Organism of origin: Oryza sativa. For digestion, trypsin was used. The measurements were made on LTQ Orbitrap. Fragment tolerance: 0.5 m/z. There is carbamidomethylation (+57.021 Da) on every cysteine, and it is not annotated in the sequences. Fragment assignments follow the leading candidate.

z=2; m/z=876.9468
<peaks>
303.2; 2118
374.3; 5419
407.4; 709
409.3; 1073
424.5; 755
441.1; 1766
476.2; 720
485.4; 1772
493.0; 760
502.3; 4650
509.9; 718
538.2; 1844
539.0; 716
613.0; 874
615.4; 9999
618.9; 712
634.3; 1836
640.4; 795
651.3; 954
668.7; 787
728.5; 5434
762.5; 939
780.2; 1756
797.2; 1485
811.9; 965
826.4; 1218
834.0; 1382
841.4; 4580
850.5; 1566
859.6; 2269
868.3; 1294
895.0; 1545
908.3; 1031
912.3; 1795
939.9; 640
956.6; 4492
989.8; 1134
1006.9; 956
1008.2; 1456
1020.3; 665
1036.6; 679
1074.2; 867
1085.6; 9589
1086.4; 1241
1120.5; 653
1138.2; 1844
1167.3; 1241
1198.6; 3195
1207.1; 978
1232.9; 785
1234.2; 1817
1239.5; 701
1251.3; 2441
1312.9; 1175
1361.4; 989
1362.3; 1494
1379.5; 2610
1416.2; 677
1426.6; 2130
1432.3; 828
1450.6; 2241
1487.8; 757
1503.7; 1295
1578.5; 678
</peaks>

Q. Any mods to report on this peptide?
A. Negative.

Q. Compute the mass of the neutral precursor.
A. Using (m/z − 1.00728) × 2, the mass is 1751.879 Da.

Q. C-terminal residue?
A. That is arginine (R).

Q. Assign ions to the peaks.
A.
y3 +AGR 303.2
y4 +A 374.3
y5 +Q 502.3
y6 +L 615.4
y7 +L 728.5
y8 +L 841.4
y9 +D 956.6
y10 +E 1085.6
y11 +L 1198.6
y12 +N 1312.9
y13 +N 1426.6
b4 441.1
b7 +NLE 797.2
b8 +D 912.3
b11 +LLL 1251.3
b12 +Q 1379.5
b13 +A 1450.6
b15 +AG 1578.5
b5-NH3 538.2
b6-NH3 651.3
b7-NH3 780.2
b10-H2O 1120.5
b14-H2O 1503.7
a6 640.4

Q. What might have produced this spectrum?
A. PDNNNLEDLLLQAAGR
Estimated confidence: 99%
Also possible: -

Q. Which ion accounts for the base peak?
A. Ion y6 is the peak at m/z 615.4: the last 6 residues (LQAAGR), charge 1+.